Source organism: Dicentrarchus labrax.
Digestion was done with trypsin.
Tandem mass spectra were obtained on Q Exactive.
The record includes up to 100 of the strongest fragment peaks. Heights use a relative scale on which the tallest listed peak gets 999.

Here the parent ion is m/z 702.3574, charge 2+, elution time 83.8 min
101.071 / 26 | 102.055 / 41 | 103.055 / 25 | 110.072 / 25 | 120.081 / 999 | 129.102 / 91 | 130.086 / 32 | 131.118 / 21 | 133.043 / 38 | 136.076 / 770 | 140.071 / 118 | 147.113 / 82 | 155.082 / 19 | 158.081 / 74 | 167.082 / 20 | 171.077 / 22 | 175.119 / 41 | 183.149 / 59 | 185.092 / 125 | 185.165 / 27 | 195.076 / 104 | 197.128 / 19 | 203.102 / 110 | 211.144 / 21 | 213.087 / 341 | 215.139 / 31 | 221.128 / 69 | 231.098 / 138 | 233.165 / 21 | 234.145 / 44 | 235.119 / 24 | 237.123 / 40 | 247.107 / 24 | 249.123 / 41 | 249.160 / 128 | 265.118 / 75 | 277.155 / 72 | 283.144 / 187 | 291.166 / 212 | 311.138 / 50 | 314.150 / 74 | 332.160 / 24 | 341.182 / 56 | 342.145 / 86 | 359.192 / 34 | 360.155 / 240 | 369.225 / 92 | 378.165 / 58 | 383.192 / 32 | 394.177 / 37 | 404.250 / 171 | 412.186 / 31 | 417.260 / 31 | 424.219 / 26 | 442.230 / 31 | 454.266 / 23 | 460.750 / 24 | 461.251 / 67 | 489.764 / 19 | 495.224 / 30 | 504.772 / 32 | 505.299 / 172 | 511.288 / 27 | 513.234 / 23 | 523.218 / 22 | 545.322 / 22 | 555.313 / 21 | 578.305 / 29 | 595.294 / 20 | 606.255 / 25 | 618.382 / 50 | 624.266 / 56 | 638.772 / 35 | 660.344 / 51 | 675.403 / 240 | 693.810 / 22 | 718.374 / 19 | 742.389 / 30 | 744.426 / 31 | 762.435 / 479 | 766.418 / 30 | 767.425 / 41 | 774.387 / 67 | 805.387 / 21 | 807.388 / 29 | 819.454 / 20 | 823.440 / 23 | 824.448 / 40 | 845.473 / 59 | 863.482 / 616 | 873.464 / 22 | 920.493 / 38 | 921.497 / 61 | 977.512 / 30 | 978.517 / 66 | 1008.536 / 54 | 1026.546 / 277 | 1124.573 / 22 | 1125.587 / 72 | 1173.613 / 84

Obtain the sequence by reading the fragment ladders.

Precursor m/z 702.3574 at 2+ works out to 1402.700 Da neutral mass.

y ions read from the C-terminal end; the starting point is water plus a proton (19.018):
y1 147.113: +128.095 = K
y2 234.145: +87.032 = S
y3 291.166: +57.021 = G
y4 404.250: +113.084 = L/I
y5 505.299: +101.049 = T
y6 618.382: +113.083 = L/I
y7 675.403: +57.021 = G
y8 762.435: +87.032 = S
y9 863.482: +101.047 = T
y10 1026.546: +163.064 = Y
y11 1173.613: +147.067 = F
From the final y ion to the full peptide (MH+): 230.09 = a gap that fits E + T, or M + V (order open)

b series | from N-terminus | start H+ (1.007):
b2 231.098: +230.091 = a gap that fits E + T, or M + V (order open)
b3 378.165: +147.067 = F

From these steps alone: [230.091 Da]FYTSGLTLGSK. L is written for L/I.

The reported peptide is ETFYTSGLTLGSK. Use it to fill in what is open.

ET weighs 230.090, for the gap of 230.091.
Peptide mass: 1402.698 Da (calculated).

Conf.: 0.99
Interpreted peaks: y_1 = 147.11, y_2 = 234.15, y_3 = 291.17, y_4 = 404.25, y_5 = 505.30, y_6 = 618.38, y_7 = 675.40, y_8 = 762.44, y_9 = 863.48, y_10 = 1026.55, y_11 = 1173.61, b_2 = 231.10, b_3 = 378.17, y_1-H2O = 129.10, y_1-NH3 = 130.09, y_8-H2O = 744.43, y_9-H2O = 845.47, y_10-H2O = 1008.54, y_10-H2O^2 = 504.77, y_11-H2O^2 = 578.31, b_2-H2O = 213.09, b_3-H2O = 360.16, b_4-H2O = 523.22, b_5-H2O = 624.27, a_1 = 102.06, a_2 = 203.10, internal LT-H2O = 197.13, internal LT = 215.14, internal TF-CO = 221.13, internal YT-CO = 237.12, internal YT-H2O = 247.11, internal TF = 249.12, internal YT = 265.12, internal FY-CO = 283.14, internal FY = 311.14, internal TSGL = 359.19, internal TFY-H2O = 394.18, internal TFY = 412.19, internal TFYT = 513.23, Imm-F = 120.08, Imm-Y = 136.08
Further peaks fit a co-eluting peptide: YLFGPGPSNVPPR [z=2] - y_1 = 175.12, b_2 = 277.16, y_3 = 369.23, b_3 = 424.22, y_7 = 766.42, y_8 = 823.44, y_9 = 920.49, y_10 = 977.51